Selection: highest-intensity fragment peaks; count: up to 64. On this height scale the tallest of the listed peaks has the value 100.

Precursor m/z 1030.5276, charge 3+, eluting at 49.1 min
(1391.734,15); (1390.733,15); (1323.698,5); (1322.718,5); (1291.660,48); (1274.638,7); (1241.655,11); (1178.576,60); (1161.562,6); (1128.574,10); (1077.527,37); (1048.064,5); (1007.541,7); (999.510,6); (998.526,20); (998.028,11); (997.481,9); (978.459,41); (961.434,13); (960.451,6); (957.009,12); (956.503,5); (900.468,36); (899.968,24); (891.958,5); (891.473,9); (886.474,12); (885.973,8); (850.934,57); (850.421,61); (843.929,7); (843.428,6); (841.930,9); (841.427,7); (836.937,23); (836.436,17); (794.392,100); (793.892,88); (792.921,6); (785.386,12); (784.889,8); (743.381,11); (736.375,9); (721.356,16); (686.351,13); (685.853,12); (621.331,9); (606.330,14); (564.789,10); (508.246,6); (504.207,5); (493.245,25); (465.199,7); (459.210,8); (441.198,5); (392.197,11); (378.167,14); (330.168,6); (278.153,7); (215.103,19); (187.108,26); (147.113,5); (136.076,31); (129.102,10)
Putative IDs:
#1 DVYSGLDKHLIETDLVLTVQEDITNMK [very high]
Modifications: none
Chemical formula: C135H221N33O47S
Theoretical neutral mass: 3088.5638 Da
Cleavages seen: 20 of 26
From protein: Small ribosomal subunit protein uS13 (rps13, Q6LXN1)
Protein positions: 86-112
Species: Methanococcus maripaludis
Order not fixed by the main ion series: D1-V2, G5-H9, Q20-E21
Ion assignments: 147.11 y1; 278.15 y2; 392.20 y3; 493.25 y4; 606.33 y5; 721.36 y6; 978.46 y8; 1077.53 y9; 1178.58 y10; 1291.66 y11; 1390.73 y12; 215.10 b2; 378.17 b3; 465.20 b4; 508.25 b9++; 1128.57 b10; 564.79 b10++; 1241.66 b11; 621.33 b11++; 685.85 b12++; 736.38 b13++; 793.89 b14++; 899.97 b16++; 956.50 b17++; 129.10 y1-H2O; 960.45 y8-H2O; 961.43 y8-NH3; 1274.64 y11-NH3; 504.21 b5-H2O; 997.48 b9-H2O; 784.89 b14-H2O++; 841.43 b15-H2O++; 998.03 b18-H2O++; 998.53 b18-NH3++; 187.11 a2; 330.17 internal TDL; 459.21 internal IETD; 136.08 Imm-Y; 686.35 b12++ iso1; 785.39 b14-H2O++ iso1; 794.39 b14++ iso1; 841.93 b15-H2O++ iso1; 900.47 b16++ iso1; 1391.73 y12 iso1

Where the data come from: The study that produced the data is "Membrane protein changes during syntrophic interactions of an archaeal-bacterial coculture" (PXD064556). The study's record names Nitratidesulfovibrio vulgaris str. Hildenborough and Methanococcus maripaludis S2. Recorded for this sample: treatment: monoculture; material: whole cells; medium: CCMA medium, anaerobic, 37 °C; time: stationary phase. The proteins were cleaved with trypsin. Acquisition details: instrument Orbitrap Exploris 480, fragmentation HCD.